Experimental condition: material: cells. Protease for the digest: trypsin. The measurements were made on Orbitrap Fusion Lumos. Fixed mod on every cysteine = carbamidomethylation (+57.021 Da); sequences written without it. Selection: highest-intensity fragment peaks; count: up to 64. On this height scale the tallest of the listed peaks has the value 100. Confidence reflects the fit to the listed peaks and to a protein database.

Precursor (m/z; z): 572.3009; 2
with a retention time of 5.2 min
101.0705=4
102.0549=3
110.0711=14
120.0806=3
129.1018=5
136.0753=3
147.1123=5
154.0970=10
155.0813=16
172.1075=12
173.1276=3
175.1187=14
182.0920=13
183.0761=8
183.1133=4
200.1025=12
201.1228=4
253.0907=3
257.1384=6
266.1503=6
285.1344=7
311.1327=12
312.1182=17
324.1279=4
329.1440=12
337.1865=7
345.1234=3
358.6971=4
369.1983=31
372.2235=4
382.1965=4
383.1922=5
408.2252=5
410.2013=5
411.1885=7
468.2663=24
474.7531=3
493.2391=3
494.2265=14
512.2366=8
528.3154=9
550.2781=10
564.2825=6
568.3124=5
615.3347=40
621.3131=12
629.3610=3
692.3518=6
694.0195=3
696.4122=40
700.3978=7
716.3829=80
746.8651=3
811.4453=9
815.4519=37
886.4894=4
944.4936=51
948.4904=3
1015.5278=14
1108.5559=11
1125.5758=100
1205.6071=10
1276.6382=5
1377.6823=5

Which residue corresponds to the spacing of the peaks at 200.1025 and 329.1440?
Measured gap 129.0415 versus residue mass 129.0426: a match to glutamate (E).

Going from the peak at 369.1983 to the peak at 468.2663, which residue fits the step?
Delta = 99.0680; match: valine (V) (residue mass 99.0684).

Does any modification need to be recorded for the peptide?
No reportable modification.

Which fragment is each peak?
y1 +R	175.1187
y3 +GH	369.1983
y4 +V	468.2663
y5 +F	615.3347
y6 +T	716.3829
y6 2+	358.6971
y7 +V	815.4519
y7 2+	408.2252
y8 +E	944.4936
y9 +A	1015.5278
b2 +QA	200.1025
b3 +E	329.1440
b2-H2O	182.0920
b2-NH3	183.0761
b3-H2O	311.1327
b3-NH3	312.1182
b4-H2O	410.2013
b4-NH3	411.1885
b5-NH3	512.2366
a1	101.0705
a2	172.1075
internal-VT-CO	173.1276
internal-VT-H2O	183.1133
internal-VT	201.1228
imm(E)	102.0549
imm(H)	110.0711
imm(F)	120.0806

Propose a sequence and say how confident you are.
QAEVTFVGHR [secure, 99%]

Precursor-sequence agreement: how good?
Calculated m/z: 572.2989; error: +3.5 ppm.

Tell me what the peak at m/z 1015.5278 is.
The identity of the m/z 1015.5278 peak is y9: the last 9 residues (AEVTFVGHR), charge 1+.

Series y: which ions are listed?
y1, y3, y4, y5, y6, y7, y8 and y9.